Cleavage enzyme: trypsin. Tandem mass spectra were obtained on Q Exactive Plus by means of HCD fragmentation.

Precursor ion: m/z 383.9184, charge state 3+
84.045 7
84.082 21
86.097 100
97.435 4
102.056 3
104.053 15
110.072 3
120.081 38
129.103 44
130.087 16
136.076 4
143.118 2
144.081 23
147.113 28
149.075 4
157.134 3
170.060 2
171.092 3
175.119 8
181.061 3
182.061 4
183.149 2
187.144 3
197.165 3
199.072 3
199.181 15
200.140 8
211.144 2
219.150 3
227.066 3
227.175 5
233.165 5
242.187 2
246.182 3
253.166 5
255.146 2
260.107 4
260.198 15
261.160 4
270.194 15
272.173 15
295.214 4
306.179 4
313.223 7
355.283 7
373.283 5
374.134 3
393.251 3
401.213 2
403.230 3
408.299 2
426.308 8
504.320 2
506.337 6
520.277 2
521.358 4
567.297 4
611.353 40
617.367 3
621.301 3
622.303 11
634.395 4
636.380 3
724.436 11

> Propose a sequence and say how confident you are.
ILAKLPIEPR
Est. probability: 99%

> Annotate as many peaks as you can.
Imm-E-H2O at 84.05, Imm-K-NH3 at 84.08, Imm-L/I at 86.10, Imm-E at 102.06, y1 at 175.12, a2 at 199.18, b2 at 227.18, y2-NH3 at 255.15, y2 at 272.17, y5²⁺ at 306.18, int. LAK at 313.22, y3 at 401.21, b4-H2O at 408.30, b4 at 426.31, y5 at 611.35, y6 at 724.44

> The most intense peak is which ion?
That peak, m/z 86.097, is Imm-L/I: the immonium ion of leucine or isoleucine.